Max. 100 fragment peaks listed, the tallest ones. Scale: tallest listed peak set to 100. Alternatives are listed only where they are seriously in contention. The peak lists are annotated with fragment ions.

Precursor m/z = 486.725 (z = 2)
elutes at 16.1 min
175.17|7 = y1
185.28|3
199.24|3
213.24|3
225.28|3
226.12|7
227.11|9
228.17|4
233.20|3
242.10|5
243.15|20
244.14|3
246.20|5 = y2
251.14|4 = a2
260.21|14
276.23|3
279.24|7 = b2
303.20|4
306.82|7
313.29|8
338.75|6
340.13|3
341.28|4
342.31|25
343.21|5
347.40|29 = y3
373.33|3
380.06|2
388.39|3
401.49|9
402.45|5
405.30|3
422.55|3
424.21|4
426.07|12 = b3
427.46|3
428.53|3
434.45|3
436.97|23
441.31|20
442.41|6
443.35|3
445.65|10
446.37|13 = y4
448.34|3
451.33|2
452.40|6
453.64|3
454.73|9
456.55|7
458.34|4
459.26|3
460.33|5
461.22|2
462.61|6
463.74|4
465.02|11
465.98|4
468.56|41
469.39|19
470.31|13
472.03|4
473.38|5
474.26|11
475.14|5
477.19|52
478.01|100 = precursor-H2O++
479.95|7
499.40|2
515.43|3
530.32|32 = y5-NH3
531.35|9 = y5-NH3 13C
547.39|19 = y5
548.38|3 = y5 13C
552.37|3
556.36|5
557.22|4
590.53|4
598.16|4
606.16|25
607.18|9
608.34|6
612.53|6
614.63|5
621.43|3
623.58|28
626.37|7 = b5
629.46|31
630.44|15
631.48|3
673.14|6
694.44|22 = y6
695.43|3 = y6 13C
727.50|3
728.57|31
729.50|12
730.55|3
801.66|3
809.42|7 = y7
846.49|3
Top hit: YDM[+15.9949]TVTAR
ID confidence: 99%
PTMs: oxidation on M3 | Molecular formula: C40H65N11O15S | Share of listed intensity explained: 29% | Bond coverage: 7 of 7 | Neutral mass: 971.435 Da | Order not fixed by the main ion series: none

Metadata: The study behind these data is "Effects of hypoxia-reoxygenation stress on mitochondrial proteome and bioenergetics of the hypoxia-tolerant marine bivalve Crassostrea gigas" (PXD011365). The sample was sourced from Magallana gigas. Experimental condition: material: gill mitochondria. Protease used: trypsin. MS2 fragmentation method: CID. Fragments were measured at unit resolution, so match them within 0.5 m/z.